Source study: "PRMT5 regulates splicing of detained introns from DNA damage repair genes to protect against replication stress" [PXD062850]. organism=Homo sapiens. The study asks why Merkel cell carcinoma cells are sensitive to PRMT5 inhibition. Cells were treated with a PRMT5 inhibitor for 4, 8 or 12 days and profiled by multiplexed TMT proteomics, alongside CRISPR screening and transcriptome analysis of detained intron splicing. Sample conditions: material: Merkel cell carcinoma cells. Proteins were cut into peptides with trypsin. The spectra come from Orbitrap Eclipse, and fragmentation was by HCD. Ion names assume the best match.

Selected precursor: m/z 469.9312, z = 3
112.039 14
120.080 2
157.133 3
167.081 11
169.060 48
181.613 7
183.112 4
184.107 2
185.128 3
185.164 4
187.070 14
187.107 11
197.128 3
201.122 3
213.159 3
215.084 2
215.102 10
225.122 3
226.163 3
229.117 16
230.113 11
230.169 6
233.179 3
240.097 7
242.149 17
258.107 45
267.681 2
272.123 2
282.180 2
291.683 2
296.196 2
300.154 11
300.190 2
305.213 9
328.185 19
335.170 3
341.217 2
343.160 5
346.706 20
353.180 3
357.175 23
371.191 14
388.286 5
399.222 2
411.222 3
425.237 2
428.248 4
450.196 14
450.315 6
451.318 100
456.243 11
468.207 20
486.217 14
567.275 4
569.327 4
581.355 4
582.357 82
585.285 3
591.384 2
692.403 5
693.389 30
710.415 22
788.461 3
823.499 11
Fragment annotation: internal AL-28 (157.133), b2-18 (169.060), internal AL (185.128), internal VL-28 (185.164), b2 (187.070), internal DV-28 (187.107), internal LD-28 (201.122), internal VL (213.159), internal DV (215.102), y1^2 (226.163), internal LD (229.117), a3 (230.113), b3-18 (240.097), internal LQ (242.149), b3 (258.107), y2^2 (291.683), internal ALD (300.154), intact tag (305.213), internal LDV (328.185), internal VLQ (341.217), b4-18 (353.180), internal GALD (357.175), b4 (371.191), internal ALDV (399.222), y1 (451.318), internal DVLQ (456.243), b5-18 (468.207), b5 (486.217), b6-18 (567.275), y2 (582.357), b6 (585.285), y3-18 (692.403), y3-17 (693.389), y3 (710.415), y4 (823.499)
Peptide call: (ac)-SGALDVLQMK(tmtpro) - confident, 99%
Molecular formula: C55[13C]7H107N13[15N]2O19S
Calculated mass: 1406.7764 Da
Mass error: -3.3 ppm
Intensity explained: 80%